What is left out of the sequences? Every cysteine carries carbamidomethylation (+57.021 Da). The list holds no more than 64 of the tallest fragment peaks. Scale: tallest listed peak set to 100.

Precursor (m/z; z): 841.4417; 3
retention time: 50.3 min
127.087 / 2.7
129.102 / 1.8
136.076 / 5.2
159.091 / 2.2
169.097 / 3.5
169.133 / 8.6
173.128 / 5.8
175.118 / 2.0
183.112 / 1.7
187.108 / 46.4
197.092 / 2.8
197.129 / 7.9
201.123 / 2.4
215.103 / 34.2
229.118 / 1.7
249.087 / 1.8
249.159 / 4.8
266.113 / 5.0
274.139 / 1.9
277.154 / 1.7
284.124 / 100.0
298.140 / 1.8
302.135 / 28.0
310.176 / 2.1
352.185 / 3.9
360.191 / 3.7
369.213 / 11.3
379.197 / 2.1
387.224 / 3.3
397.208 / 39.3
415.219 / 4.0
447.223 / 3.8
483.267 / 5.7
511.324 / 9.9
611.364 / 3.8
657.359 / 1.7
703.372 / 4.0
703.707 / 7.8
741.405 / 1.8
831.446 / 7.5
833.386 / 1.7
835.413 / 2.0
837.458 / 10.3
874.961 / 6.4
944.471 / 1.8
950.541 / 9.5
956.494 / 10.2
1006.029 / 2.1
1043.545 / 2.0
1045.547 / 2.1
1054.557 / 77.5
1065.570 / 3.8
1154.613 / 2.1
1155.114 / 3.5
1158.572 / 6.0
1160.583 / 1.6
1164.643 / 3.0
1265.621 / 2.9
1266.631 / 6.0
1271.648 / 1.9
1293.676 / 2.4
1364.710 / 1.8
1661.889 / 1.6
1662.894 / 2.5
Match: DVSIPVYSPLSAEVDLPEKGPGPR
Match probability: 99%
Molecular formula: C113H180N28O37; Error: -1.2 ppm; Protein: Exostosin-2 (EXT2, Q93063); Protein positions: 227-250; Taxon: Homo sapiens; Neutral mass: 2521.303 Da
Peaks accounted for:
* 175.118 = y1
* 483.267 = y5
* 611.364 = y6
* 837.458 = y8
* 950.541 = y9
* 1065.570 = y10
* 1164.643 = y11
* 1293.676 = y12
* 1364.710 = y13
* 1661.889 = y16
* 831.446 = y16^2
* 874.961 = y17^2
* 956.494 = y18^2
* 1006.029 = y19^2
* 1054.557 = y20^2
* 1154.613 = y22^2
* 215.103 = b2
* 302.135 = b3
* 415.219 = b4
* 1045.547 = y20-H2O^2
* 197.092 = b2-H2O
* 284.124 = b3-H2O
* 397.208 = b4-H2O
* 187.108 = a2
* 274.139 = a3
* 387.224 = a4
* 169.133 = internal PV-CO
* 173.128 = internal SI-CO
* 183.112 = internal SI-H2O
* 197.129 = internal PV
* 201.123 = internal SI
* 229.118 = internal EV
* 360.191 = internal PVY
* 369.213 = internal PLSA
* 447.223 = internal PVYS
* 657.359 = internal PVYSPL
* 136.076 = imm(Y)
* 1155.114 = y22^2 13C
* 1662.894 = y16 13C

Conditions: Source species: Homo sapiens. Spectra were acquired by HCD fragmentation.